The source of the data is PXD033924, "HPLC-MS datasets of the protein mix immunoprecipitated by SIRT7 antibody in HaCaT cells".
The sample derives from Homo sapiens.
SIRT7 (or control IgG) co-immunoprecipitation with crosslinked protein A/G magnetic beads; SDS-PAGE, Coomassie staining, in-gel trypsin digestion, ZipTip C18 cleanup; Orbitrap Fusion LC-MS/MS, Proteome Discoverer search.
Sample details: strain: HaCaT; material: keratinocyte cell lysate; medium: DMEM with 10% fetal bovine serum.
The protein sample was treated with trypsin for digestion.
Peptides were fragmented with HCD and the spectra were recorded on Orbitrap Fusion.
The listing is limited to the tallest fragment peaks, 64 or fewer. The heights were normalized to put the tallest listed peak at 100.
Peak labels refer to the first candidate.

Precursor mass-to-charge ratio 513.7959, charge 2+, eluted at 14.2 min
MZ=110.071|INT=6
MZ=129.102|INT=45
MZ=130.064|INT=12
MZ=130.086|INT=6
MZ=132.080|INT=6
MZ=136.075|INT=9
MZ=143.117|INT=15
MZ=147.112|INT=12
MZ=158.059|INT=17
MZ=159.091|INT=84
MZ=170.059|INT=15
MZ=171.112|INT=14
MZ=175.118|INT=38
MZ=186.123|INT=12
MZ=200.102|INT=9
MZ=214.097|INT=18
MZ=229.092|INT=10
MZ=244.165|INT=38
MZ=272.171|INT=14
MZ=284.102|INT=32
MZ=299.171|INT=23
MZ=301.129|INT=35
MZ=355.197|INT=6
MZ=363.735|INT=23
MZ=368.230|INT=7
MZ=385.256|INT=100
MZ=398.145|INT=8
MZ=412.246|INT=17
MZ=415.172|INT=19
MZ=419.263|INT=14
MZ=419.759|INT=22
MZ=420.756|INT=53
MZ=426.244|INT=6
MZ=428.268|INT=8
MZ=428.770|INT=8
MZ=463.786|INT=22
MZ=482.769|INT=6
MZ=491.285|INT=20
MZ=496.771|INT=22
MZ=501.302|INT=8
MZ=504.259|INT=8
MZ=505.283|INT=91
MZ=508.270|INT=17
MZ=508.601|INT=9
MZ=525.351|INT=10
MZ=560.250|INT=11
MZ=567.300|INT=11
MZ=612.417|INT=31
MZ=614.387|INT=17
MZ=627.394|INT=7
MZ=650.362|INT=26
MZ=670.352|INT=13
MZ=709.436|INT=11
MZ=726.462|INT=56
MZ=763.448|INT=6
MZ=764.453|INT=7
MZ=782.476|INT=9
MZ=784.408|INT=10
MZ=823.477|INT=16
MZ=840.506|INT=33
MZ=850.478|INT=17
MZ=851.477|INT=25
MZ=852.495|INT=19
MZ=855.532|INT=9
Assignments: 175.118: y1, 385.256: y3, 612.417: y5, 726.462: y6, 363.735: y6++, 840.506: y7, 420.756: y7++, 301.129: b2, 415.172: b3, 368.230: y3-NH3, 709.436: y6-NH3, 823.477: y7-NH3, 412.246: y7-NH3++, 284.102: b2-NH3, 398.145: b3-NH3, 505.283: precursor-NH3++, 229.092: internal-NN, 159.091: immonium W
Match: WNNVKPIR - 0.99
PTMs: none
Calculated mass: 1025.5770 Da
Matched intensity: 51%
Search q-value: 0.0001
Species: Homo sapiens
Observed mass: 1025.577 Da
Looks chimeric with: GGKDMAQSIYRPSK/3 at m/z 513.26, with 147.112: y1, 560.250: b6, 650.362: y5, 763.448: y6, 850.478: y7